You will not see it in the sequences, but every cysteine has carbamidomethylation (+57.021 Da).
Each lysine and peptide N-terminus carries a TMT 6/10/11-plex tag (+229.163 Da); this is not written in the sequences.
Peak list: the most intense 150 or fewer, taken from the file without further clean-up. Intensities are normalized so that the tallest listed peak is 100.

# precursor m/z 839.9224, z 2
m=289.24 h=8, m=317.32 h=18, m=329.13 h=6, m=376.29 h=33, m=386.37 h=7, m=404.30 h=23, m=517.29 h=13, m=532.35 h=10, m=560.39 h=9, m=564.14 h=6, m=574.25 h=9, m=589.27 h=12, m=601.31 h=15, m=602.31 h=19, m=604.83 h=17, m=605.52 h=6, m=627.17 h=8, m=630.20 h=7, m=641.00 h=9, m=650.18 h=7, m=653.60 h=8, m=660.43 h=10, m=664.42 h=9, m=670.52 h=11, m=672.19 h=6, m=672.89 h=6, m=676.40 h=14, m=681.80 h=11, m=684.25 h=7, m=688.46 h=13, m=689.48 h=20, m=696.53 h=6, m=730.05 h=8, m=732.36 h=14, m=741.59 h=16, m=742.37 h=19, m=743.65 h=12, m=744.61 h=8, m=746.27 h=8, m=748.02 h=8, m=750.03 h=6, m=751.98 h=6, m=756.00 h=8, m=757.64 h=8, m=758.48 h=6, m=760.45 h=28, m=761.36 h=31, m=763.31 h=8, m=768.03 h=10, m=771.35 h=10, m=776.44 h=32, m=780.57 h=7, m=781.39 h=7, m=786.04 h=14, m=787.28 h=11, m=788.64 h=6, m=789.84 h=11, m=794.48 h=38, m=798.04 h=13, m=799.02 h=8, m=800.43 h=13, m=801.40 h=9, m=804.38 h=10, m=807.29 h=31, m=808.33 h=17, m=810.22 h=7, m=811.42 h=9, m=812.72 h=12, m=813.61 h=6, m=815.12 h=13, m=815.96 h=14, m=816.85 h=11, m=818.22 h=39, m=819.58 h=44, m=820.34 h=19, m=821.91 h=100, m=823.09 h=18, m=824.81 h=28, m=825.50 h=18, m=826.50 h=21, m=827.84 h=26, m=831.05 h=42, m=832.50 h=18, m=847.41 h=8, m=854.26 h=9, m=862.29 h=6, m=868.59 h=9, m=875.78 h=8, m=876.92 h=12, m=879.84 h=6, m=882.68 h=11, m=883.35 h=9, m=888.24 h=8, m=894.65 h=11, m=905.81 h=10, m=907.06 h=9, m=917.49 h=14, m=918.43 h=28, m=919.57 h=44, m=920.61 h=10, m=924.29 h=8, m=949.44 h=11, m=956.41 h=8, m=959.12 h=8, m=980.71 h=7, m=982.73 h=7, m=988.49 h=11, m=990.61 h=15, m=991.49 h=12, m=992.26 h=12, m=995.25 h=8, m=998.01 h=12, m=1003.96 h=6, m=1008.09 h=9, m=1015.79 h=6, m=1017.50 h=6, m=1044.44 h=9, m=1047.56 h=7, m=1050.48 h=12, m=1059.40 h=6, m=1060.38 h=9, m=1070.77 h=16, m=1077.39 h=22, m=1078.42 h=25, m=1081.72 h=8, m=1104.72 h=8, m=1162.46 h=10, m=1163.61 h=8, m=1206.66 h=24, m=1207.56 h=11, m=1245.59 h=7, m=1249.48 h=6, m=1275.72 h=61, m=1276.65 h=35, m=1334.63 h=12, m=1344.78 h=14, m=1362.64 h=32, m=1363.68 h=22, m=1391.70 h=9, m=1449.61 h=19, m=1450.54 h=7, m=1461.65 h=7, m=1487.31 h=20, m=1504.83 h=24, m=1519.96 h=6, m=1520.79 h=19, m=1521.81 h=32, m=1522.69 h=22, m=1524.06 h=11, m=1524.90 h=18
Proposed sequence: SSPTSASACGAQGLR [almost certain, 99%]
Formula: C64[13C]4H116N21[15N]O25S
Calculated mass: 1677.8307 Da
Mass error: -0.3 ppm
Explained intensity: 31%
Bonds covered: 12 of 14
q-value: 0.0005
Organism: Homo sapiens
Residues the ladder does not order: P3-T4, G10-A11
Peak annotations:
* 1275.72 = y13
* 919.57 = y9
* 831.05 = p-H2O(2+)
* 1276.65 = y13 M+1
* 376.29 = a2
* 1362.64 = y14
* 761.36 = y7
* 918.43 = b8
* 760.45 = b6
* 1078.42 = b9
* 1504.83 = b14
* 1206.66 = b11
* 404.30 = b2
* 1077.39 = y11
* 1363.68 = y14 M+1
* 689.48 = b5
* 742.37 = b6-H2O
* 602.31 = b4
* 832.50 = y8
* 317.32 = b1
* 601.31 = y6
* 990.61 = y10
* 732.36 = a6
* 1334.63 = b12
* 1207.56 = b11 M+1
* 920.61 = y9 M+1
* 1391.70 = b13
* 289.24 = a1
* 847.41 = b7
* 386.37 = b2-H2O
* 1059.40 = y11-H2O

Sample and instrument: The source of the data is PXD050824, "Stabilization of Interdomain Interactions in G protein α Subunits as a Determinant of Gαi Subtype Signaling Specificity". This sample is of Homo sapiens origin. Proteins were cut into peptides with trypsin. Mass spectrometer Orbitrap Fusion, fragmentation CID. Fragment m/z values are accurate only to about 0.5.